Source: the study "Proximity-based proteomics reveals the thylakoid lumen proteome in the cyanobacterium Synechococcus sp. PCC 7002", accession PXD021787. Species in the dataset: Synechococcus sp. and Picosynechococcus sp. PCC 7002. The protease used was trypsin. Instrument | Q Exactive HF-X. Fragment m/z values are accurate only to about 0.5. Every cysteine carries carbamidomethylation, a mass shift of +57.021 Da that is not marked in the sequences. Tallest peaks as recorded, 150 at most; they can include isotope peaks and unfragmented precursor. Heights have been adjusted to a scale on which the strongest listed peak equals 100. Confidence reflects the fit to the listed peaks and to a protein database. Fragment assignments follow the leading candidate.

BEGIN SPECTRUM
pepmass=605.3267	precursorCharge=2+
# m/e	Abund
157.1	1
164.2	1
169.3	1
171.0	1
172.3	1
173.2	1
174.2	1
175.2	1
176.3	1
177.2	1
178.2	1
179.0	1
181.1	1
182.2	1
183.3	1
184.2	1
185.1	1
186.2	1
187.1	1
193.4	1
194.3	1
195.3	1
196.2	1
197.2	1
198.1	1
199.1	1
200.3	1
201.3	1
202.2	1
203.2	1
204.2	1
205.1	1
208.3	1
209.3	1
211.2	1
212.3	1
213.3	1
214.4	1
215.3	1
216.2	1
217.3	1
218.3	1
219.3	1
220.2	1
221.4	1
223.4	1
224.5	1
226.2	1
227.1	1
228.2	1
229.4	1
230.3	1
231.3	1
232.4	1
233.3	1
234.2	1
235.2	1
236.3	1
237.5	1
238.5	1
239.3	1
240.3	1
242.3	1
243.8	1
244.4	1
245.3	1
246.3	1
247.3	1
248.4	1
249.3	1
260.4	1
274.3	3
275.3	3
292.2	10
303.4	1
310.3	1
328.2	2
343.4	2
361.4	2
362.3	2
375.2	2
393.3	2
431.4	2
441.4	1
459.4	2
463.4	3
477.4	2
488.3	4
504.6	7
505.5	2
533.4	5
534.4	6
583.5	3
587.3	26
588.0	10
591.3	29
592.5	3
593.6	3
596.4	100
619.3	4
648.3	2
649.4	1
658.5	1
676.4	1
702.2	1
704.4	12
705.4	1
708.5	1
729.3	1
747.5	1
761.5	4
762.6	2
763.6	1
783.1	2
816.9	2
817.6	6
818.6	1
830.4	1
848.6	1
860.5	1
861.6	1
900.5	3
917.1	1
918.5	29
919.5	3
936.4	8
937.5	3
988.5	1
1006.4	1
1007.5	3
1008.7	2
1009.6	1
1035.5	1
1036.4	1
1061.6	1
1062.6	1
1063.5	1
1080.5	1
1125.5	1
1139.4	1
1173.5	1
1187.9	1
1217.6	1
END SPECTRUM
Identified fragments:
274.3: b2-H2O
292.2: b2
362.3: y4
393.3: b3
463.4: y5
488.3: b4-H2O
534.4: y6
591.3: y7
592.5: y7 isotope
596.4: prec-H2O++
619.3: b5
704.4: y8
705.4: y8 isotope
817.6: y9
818.6: y9 isotope
900.5: y10-H2O
918.5: y10
919.5: y10 isotope
Possible identities:
1) YQTLLGATGTGK, 99%
Molecular formula: C53H88N14O18 | Calculated mass: 1208.6401 Da | Error: -1.0 ppm | Backbone bonds with an ion: 7 of 11 | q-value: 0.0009 | Source protein: UvrABC system protein B (uvrB, A0A2P7EH94) | Location: 32-43 | Observed mass: 1208.639 Da | Order not fixed by the main ion series: Y1-Q2, G9-K12